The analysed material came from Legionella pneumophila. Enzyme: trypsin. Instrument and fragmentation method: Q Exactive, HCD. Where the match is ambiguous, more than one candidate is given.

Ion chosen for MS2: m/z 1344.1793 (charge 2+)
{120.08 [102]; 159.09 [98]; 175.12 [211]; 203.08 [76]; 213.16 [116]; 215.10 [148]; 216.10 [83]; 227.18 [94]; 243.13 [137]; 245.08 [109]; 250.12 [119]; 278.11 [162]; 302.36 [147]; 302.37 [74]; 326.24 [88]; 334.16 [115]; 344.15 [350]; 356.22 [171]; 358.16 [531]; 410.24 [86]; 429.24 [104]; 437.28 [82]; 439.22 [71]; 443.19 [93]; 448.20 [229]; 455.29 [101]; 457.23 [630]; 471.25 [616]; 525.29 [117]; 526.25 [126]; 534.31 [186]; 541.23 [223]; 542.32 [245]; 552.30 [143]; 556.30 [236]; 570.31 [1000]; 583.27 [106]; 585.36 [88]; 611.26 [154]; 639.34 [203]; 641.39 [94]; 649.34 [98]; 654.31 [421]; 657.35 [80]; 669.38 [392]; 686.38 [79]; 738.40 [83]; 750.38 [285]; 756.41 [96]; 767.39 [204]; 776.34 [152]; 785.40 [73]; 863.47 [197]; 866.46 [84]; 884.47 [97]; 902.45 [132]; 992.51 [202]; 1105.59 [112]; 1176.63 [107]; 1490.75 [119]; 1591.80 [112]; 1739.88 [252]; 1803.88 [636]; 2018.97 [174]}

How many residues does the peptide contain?
24 amino acid residues.

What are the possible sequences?
1) VDELLVSQPDTGEQALEITDM[Oxidation]LVR (confidence 99%)

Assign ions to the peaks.
175.12 = y(1), 534.31 = y(4), 649.34 = y(5), 750.38 = y(6), 863.47 = y(7), 992.51 = y(8), 1105.59 = y(9), 1176.63 = y(10), 1490.75 = y(13), 1591.80 = y(14), 1803.88 = y(16), 902.45 = y(16) 2+, 2018.97 = y(18), 215.10 = b(2), 344.15 = b(3), 457.23 = b(4), 570.31 = b(5), 669.38 = b(6), 756.41 = b(7), 884.47 = b(8), 686.38 = y(6)-CH4SO, 1739.88 = y(16)-CH4SO, 439.22 = b(4)-H2O, 552.30 = b(5)-H2O, 738.40 = b(7)-H2O, 866.46 = b(8)-H2O, 429.24 = a(4), 542.32 = a(5), 641.39 = a(6), 213.16 = internal LV, 216.10 = internal SQ, 227.18 = internal LL, 243.13 = internal EL, 245.08 = internal DE, 326.24 = internal LLV, 356.22 = internal ELL, 358.16 = internal DEL, 455.29 = internal ELLV, 471.25 = internal DELL

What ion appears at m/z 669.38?
At m/z 669.38: b(6), corresponding to the first 6 residues (VDELLV), charge 1+.

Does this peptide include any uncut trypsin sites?
No missed sites.